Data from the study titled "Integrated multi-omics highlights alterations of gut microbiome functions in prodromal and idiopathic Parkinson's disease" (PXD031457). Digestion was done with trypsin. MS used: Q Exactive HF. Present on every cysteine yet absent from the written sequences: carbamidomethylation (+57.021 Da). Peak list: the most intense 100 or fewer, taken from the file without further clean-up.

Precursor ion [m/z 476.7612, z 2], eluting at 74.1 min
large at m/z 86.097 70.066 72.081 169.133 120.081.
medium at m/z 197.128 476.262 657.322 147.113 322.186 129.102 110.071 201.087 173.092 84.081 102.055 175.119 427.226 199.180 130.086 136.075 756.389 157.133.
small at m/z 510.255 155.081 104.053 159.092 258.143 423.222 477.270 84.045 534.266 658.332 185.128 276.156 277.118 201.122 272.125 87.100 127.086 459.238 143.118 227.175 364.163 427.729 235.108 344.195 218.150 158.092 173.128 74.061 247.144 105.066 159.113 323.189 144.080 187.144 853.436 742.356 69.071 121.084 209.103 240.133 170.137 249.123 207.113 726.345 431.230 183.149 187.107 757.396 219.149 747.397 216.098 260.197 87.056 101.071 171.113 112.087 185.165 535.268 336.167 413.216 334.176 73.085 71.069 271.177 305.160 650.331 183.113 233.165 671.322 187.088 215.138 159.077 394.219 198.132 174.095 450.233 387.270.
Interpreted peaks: y1 +K (147.113), y2 +E (276.156), y3 +F (423.222), y4 +S (510.255), y5 +F (657.322), y6 +V (756.389), y7 +P (853.436), y7++ (427.226), b2 +VP (197.128), y1-H2O (129.102), y1-NH3 (130.086), y2-H2O (258.143), a2 (169.133), FS-CO internal (207.113), VF-CO internal (219.149), FS internal (235.108), VF internal (247.144), FE-CO internal (249.123), FE internal (277.118), VFS internal (334.176), PVF internal (344.195), PVFS internal (431.230), imm P (70.066), imm V (72.081), imm E-H2O (84.045), imm K-NH3 (84.081), imm E (102.055), imm F (120.081), imm P M+1 (71.069), imm V M+1 (73.085), imm F M+1 (121.084), a2 M+1 (170.137), b2 M+1 (198.132), y7++ M+1 (427.729), y6 M+1 (757.396)
Proposed peptides:
- VPVFSFEK [0.99]
PTMs: none
Molecular formula: C47H69N9O12
Precursor error: +1.3 ppm
Share of listed intensity explained: 53%
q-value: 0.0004
Measured neutral mass: 951.508 Da
Order taken from the database: none